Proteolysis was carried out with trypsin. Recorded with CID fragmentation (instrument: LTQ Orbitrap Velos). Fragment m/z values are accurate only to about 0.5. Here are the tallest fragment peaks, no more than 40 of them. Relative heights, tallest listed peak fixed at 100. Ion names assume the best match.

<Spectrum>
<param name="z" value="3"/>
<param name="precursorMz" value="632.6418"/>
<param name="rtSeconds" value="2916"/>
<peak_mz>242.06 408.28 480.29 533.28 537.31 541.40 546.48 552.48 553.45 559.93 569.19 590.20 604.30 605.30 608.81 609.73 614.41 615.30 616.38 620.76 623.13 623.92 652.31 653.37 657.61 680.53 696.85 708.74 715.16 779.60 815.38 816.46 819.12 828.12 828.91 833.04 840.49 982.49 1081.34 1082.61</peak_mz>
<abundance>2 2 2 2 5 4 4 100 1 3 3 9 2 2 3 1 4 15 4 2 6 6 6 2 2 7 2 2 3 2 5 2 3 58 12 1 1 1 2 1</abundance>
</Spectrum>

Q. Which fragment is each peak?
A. 537.31 y5 | 652.31 y6 +D | 815.38 y7 +Y | 408.28 y7++ | 657.61 y12++ | 715.16 y13++ +D | 779.60 y14++ +E | 828.12 y15++ +P | 552.48 y15+++ | 590.20 y16+++ +L | 982.49 b10 | 541.40 b11++ +V | 680.53 b13++ +YD | 819.12 y15-H2O++ | 653.37 y6 iso1 | 816.46 y7 iso1

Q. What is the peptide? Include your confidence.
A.
1) AGLPEDGKVDVYDGFTGR	secure